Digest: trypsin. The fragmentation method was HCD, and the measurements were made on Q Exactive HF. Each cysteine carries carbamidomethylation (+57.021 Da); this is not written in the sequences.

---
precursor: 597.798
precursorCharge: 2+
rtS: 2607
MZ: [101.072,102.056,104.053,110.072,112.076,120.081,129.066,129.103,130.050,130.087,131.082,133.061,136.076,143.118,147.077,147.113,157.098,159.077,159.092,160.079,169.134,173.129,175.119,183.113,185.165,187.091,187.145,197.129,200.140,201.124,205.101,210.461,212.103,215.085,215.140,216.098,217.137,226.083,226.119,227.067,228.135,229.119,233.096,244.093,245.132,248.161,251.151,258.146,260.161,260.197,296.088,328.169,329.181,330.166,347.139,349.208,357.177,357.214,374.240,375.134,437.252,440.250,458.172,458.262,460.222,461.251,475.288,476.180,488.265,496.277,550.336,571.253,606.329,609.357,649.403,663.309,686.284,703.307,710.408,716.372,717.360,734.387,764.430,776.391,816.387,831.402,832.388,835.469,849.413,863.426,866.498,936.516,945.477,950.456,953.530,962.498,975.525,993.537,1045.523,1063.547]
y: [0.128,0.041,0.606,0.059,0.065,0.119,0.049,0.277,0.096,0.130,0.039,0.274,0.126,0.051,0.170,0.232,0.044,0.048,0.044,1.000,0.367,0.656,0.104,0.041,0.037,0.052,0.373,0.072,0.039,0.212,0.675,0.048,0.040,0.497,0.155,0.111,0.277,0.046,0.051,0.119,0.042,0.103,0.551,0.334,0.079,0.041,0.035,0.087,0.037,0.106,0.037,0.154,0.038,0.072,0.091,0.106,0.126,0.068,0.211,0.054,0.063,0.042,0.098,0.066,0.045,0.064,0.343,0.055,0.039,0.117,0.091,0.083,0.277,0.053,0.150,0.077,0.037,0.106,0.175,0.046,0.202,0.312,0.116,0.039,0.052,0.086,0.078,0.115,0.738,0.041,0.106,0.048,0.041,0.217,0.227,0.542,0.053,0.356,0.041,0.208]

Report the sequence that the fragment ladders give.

In neutral form, the 2+ precursor at m/z 597.798 has a mass of 1193.581 Da.

From the C-terminus, the y series, with water plus one proton (19.018) as its origin:
y1 147.113: +128.095 = K
y2 260.197: +113.084 = L/I
y3 374.240: +114.043 = N
y4 475.288: +101.048 = T
y5 606.329: +131.041 = M
y6 734.387: +128.058 = Q
y7 849.413: +115.026 = D
y8 962.498: +113.085 = L/I
y9 1063.547: +101.049 = T
Step from the final y ion to the whole peptide (MH+): 131.04 = M

Assigned peptide MTLDQMTNIK, theoretical mass 1193.578 Da. The ladders do not distinguish L from I.

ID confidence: firm
Peak annotations: 147.113 -> y1, 260.197 -> y2, 374.240 -> y3, 475.288 -> y4, 606.329 -> y5, 734.387 -> y6, 849.413 -> y7, 962.498 -> y8, 1063.547 -> y9, 233.096 -> b2, 129.103 -> y1-H2O, 130.087 -> y1-NH3, 357.214 -> y3-NH3, 458.262 -> y4-NH3, 716.372 -> y6-H2O, 717.360 -> y6-NH3, 831.402 -> y7-H2O, 832.388 -> y7-NH3, 945.477 -> y8-NH3, 215.085 -> b2-H2O, 328.169 -> b3-H2O, 571.253 -> b5-H2O, 205.101 -> a2, 187.145 -> TL-CO internal, 197.129 -> TL-H2O internal, 200.140 -> NI-CO internal, 201.124 -> LD-CO internal, 215.140 -> TL internal, 216.098 -> TN internal, 228.135 -> NI internal, 229.119 -> LD internal, 244.093 -> DQ internal, 329.181 -> TNI internal, 330.166 -> TLD internal, 347.139 -> MTN internal, 357.177 -> LDQ internal, 375.134 -> DQM internal, 460.222 -> MTNI internal, 476.180 -> DQMT internal, 101.072 -> Imm-Q, 104.053 -> Imm-M